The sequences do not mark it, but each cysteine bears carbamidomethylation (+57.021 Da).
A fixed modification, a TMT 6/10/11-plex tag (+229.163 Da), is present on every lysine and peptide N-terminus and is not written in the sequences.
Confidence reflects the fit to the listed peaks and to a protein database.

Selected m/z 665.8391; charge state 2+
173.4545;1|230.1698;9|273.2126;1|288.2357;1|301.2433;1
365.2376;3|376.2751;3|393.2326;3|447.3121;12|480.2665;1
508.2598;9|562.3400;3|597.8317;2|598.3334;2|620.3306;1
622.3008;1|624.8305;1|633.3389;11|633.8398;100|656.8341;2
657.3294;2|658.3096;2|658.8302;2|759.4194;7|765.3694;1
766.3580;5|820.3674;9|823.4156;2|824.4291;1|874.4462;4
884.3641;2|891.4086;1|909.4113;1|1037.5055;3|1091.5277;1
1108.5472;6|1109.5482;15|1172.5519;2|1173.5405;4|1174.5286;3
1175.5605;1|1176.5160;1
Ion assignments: 376.2751 y1 +K | 447.3121 y2 +A | 562.3400 y3 +D | 823.4156 y6 +GGM[Oxidation] | 393.2326 b1 +Y | 508.2598 b2 +D | 622.3008 b4 +GG | 884.3641 b6 +M[Oxidation]D | 759.4194 y6-CH4SO | 874.4462 y7-CH4SO | 820.3674 b6-CH4SO | 891.4086 b7-CH4SO | 365.2376 a1 | 480.2665 a2 | 633.8398 parent-CH4SO^2 | 656.8341 parent-H2O^2 | 657.3294 parent-NH3^2 | 230.1698 tag ion
Best match: YDGGM[Oxidation]DAK
Estimated probability: 99%
Not ruled out: none close
Mods: oxidation on M5 | Matched intensity: 71% | Cleavages seen: 6 of 7 | Precursor neutral mass: 1329.664 Da | Order taken from the database: none

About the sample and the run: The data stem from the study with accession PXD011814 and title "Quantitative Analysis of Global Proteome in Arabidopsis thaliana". Species sampled: Arabidopsis thaliana. Conditions of this sample: material: seedling. The proteins underwent trypsin digestion. Note that the data were acquired on Q Exactive with HCD fragmentation.